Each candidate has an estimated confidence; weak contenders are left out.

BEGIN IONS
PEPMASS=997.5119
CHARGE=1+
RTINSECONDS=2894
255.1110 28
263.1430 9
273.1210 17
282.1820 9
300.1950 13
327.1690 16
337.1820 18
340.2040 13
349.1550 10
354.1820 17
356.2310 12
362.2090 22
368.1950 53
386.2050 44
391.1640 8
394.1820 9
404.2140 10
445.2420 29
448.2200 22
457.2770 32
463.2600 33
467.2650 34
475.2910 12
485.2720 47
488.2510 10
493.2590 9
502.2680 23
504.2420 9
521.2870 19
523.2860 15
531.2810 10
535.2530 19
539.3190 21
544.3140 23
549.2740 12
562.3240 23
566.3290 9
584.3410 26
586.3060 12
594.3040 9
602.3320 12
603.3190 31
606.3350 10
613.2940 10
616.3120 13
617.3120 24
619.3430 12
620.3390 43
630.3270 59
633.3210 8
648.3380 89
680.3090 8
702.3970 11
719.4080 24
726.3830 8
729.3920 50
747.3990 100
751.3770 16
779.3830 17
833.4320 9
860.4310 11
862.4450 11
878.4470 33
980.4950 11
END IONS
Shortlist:
- GQSIVYVMT, probability 0.99
Elemental formula: C44H72N10O14S
Calculated monoisotopic mass: 996.4950 Da
Matched intensity: 54%
Backbone bonds with an ion: 6 of 8
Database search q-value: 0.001
From protein: Protein transport protein Sec61 subunit alpha isoform 1 (SEC61A1, P61619)
Protein positions: 126-134
Organism: Homo sapiens
Neutral mass: 996.505 Da
Fragment matches: [(273.1210, "b3"), (386.2050, "b4"), (485.2720, "b5"), (648.3380, "b6"), (747.3990, "b7"), (878.4470, "b8"), (594.3040, "y5-H2O"), (368.1950, "b4-H2O"), (467.2650, "b5-H2O"), (630.3270, "b6-H2O"), (729.3920, "b7-H2O"), (860.4310, "b8-H2O"), (457.2770, "a5"), (620.3390, "a6"), (719.4080, "a7"), (263.1430, "internal VY"), (282.1820, "internal SIV-H2O"), (300.1950, "internal SIV"), (362.2090, "internal VYV"), (394.1820, "internal YVM"), (463.2600, "internal SIVY"), (475.2910, "internal IVYV")]

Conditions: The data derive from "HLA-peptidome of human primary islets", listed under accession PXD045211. The sample is from Homo sapiens. Sample conditions: material: pancreatic islets; clinical group: non-diabetic donor; treatment: none (untreated); extract: HLA class I-bound peptides (W6/32 immunoprecipitation). The analysis was done without digesting the sample with a protease. The data come from timsTOF SCP.